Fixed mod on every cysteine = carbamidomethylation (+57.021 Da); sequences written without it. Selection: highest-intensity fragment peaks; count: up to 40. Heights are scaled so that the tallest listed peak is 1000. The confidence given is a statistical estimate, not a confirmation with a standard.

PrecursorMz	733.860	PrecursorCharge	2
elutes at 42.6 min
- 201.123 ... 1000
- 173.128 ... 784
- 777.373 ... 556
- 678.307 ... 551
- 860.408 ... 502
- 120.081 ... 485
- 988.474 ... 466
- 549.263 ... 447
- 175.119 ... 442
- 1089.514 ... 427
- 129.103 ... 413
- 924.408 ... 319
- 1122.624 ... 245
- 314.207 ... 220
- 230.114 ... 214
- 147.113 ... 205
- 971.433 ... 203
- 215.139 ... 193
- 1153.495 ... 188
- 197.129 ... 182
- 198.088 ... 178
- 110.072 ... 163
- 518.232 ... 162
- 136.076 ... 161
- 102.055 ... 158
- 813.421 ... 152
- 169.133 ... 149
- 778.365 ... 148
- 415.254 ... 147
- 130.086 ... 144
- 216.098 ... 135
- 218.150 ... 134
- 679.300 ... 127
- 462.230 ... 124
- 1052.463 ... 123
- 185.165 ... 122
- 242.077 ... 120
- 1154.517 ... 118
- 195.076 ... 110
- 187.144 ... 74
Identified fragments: 175.119 y1 | 462.230 y4 | 549.263 y5 | 678.307 y6 | 777.373 y7 | 924.408 y8 | 1052.463 y9 | 201.123 b2 | 314.207 b3 | 415.254 b4 | 860.408 y8-CH4SO | 988.474 y9-CH4SO | 1089.514 y10-CH4SO | 173.128 a2 | 187.144 int LT-CO | 197.129 int LT-H2O | 215.139 int LT | 230.114 int TQ | 102.055 imm E
Leading candidate: SLLTQM(ox)VESGTER
Match probability: 0.99
Modified residues: oxidation on M6
Chemical formula: C59H103N17O24S
Theoretical neutral mass: 1465.7083 Da
Explained intensity: 64%
Bonds covered: 9 of 12
Taxon: Homo sapiens

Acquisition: Species: Homo sapiens. The sample: material: lung tissue; clinical group: lung squamous cell carcinoma tumor; method: label-free LC-MS/MS, Q Exactive, basic reversed-phase fractionation; fraction: bRPLC fraction 04. Fragmentation mode: HCD.